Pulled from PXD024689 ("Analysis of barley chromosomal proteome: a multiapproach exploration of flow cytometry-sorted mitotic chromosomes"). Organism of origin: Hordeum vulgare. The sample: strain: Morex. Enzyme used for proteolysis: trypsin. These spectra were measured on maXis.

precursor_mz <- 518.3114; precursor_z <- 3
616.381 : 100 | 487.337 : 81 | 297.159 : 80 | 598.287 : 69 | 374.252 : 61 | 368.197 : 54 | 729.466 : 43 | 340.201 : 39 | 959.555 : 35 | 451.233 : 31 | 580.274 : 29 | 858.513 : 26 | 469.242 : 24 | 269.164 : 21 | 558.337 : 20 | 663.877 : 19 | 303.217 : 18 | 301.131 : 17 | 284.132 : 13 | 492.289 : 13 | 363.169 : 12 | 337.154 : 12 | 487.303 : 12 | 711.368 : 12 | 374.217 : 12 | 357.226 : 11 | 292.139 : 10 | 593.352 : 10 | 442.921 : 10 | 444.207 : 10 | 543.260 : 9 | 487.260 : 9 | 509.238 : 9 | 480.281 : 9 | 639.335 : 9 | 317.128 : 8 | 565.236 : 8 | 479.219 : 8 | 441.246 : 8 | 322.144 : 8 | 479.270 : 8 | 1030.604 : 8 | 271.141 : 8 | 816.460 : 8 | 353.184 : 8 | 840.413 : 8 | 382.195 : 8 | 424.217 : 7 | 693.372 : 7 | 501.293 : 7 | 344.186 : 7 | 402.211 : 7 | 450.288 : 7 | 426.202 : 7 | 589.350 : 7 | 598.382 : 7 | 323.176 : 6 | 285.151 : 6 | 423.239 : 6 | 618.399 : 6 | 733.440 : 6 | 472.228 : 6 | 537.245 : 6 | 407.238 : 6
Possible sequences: {"IIPGAAATEIELAKR": 0.99}
Modifications: none; Elemental formula: C69H121N19O21; Monoisotopic mass: 1551.8984 Da; Bond coverage: 9 of 14; Precursor neutral mass: 1551.912 Da
Fragment ions:
y2+ 303.217
y3+ 374.252
y4+ 487.337
y5+ 616.381
y6+ 729.466
y7+ 858.513
y8+ 959.555
y8++ 480.281
y9+ 1030.604
y13++ 663.877
y13+++ 442.921
y3-NH3+ 357.226
internal GAAA 271.141
internal PGAA 297.159
internal TEI 344.186
internal PGAAA 368.197
internal PGAAAT 469.242